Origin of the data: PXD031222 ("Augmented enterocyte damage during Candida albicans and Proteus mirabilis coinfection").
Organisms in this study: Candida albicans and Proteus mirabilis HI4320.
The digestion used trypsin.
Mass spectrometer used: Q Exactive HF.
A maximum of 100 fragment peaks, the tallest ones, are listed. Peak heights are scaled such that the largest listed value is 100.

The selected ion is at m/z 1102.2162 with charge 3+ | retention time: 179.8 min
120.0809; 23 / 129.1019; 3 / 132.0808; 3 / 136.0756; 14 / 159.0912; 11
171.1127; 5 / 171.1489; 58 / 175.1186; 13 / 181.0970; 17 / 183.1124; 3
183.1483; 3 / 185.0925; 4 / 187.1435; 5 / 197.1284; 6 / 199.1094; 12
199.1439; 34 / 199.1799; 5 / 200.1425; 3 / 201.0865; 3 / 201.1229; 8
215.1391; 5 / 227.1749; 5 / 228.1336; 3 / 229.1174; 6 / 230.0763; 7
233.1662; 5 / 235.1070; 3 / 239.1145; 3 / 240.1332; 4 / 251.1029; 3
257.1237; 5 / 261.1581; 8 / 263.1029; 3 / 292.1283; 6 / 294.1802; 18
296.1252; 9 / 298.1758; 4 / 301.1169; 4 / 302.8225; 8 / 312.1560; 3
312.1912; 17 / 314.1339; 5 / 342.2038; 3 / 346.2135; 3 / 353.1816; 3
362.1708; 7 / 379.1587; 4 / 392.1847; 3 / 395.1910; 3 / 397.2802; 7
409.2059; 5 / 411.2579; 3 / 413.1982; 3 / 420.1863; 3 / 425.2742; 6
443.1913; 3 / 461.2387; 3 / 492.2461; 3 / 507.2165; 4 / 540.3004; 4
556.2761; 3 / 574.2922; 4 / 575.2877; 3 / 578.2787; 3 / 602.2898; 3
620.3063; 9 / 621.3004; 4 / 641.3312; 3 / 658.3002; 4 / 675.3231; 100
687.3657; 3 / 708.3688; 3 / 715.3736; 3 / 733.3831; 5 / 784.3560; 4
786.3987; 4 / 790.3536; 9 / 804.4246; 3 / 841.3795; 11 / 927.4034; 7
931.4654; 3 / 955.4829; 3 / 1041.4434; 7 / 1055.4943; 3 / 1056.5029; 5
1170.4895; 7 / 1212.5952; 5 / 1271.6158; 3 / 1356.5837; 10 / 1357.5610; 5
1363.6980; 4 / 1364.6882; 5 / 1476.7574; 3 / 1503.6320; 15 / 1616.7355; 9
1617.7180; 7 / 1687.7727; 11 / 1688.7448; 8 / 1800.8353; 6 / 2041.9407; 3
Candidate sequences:
1) VVFDPTLISYQQLLAIFWENHDPSQGMR: secure, 99%
Chemical formula: C152H226N38O43S; Calculated monoisotopic mass: 3303.6387 Da; Precursor neutral mass: 3303.627 Da
Fragment annotation:
Imm-F: 120.0809
Imm-Y: 136.0756
Imm-W: 159.0912
PT-CO internal: 171.1127
a2: 171.1489
y1: 175.1186
PT-H2O internal: 181.0970
IS-H2O internal: 183.1124
PS internal: 185.0925
TL-CO internal: 187.1435
TL-H2O internal: 197.1284
PT internal: 199.1094
b2: 199.1439
LI-CO internal: 199.1799
IS internal: 201.1229
TL internal: 215.1391
LI internal: 227.1749
IF-CO internal: 233.1662
FD-CO internal: 235.1070
SY internal: 251.1029
QQ internal: 257.1237
IF internal: 261.1581
FD internal: 263.1029
YQ internal: 292.1283
PTL-H2O internal: 294.1802
DPT-H2O internal: 296.1252
PTL internal: 312.1912
DPT internal: 314.1339
b3: 346.2135
VFD internal: 362.1708
SYQ internal: 379.1587
YQQ internal: 420.1863
PTLI internal: 425.2742
b4: 461.2387
ISYQ internal: 492.2461
SYQQ internal: 507.2165
y5: 578.2787
b6-H2O: 641.3312
y6-NH3: 658.3002
y6: 675.3231
y7: 790.3536
y8: 927.4034
y9: 1041.4434
y10: 1170.4895
y11: 1356.5837
y12: 1503.6320
y13: 1616.7355
y14: 1687.7727
y15: 1800.8353